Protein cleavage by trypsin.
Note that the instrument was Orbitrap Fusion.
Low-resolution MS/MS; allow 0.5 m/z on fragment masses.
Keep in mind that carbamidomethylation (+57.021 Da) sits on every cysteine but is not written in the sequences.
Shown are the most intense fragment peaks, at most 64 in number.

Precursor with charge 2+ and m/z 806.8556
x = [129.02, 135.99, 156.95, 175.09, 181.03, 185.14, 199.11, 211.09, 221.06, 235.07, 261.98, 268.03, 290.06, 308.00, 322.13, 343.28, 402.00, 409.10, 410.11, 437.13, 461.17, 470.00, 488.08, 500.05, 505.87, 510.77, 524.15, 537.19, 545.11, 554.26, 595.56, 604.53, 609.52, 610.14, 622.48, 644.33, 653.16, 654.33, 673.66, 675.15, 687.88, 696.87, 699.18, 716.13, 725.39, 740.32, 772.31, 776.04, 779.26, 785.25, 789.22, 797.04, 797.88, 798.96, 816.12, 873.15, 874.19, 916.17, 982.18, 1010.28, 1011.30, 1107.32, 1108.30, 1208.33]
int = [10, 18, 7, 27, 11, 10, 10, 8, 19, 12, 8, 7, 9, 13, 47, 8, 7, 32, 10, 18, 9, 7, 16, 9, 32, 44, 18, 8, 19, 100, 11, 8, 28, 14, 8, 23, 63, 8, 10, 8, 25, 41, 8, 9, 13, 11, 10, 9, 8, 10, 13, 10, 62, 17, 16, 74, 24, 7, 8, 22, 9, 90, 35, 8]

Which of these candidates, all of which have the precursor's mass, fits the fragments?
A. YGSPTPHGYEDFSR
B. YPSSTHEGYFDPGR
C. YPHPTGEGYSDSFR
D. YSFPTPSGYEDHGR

A

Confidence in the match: almost certain, 99%
Assignments:
| m/z | ion |
|---|---|
| 175.09 | y1 |
| 261.98 | y2 |
| 409.10 | y3 |
| 524.15 | y4 |
| 653.16 | y5 |
| 816.12 | y6 |
| 873.15 | y7 |
| 437.13 | y7^2+ |
| 1010.28 | y8 |
| 1107.32 | y9 |
| 554.26 | y9^2+ |
| 1208.33 | y10 |
| 696.87 | y12^2+ |
| 725.39 | y13^2+ |
| 221.06 | b2 |
| 308.00 | b3 |
| 740.32 | b7 |
| 797.04 | b8 |
| 156.95 | y1-H2O |
| 290.06 | b3-H2O |
| 488.08 | b5-H2O |
| 779.26 | b8-H2O |
| 505.87 | y8^2+ or b5 |
| 545.11 | b10^2+ or y9-H2O^2+ |
| 797.88 | p-H2O^2+ |
| 410.11 | y3 isotope |
| 654.33 | y5 isotope |
| 874.19 | y7 isotope |
| 1011.30 | y8 isotope |
| 1108.30 | y9 isotope |